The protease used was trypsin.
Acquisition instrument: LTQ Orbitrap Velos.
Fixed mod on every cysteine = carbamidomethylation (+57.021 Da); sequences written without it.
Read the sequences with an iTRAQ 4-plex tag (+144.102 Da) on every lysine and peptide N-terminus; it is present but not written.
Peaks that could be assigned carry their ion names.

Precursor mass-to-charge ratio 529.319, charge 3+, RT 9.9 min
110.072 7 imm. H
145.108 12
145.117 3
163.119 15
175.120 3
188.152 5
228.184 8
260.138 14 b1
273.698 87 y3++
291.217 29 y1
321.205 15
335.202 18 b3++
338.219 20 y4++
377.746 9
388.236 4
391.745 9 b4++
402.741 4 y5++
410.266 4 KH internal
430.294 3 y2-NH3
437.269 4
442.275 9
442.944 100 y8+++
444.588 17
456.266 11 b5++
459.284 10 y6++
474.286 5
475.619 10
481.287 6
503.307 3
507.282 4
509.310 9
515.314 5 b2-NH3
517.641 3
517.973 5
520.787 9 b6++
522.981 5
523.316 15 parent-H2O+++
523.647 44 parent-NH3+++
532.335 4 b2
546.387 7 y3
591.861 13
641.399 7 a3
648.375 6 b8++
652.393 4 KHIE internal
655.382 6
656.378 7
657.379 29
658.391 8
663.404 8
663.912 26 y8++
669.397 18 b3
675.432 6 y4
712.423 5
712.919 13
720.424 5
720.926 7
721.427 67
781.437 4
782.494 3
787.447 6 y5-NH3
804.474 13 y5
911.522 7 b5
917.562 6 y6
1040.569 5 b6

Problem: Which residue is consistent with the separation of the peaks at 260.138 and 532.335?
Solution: The gap equals 272.197 and corresponds to lysine (K) with an iTRAQ 4-plex tag, which has a residue mass of 272.197.

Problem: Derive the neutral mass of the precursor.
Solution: A neutral mass of 1584.935 Da follows from (m/z − 1.00728) × 3.

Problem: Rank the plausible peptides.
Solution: DKHIEEVRK (99%)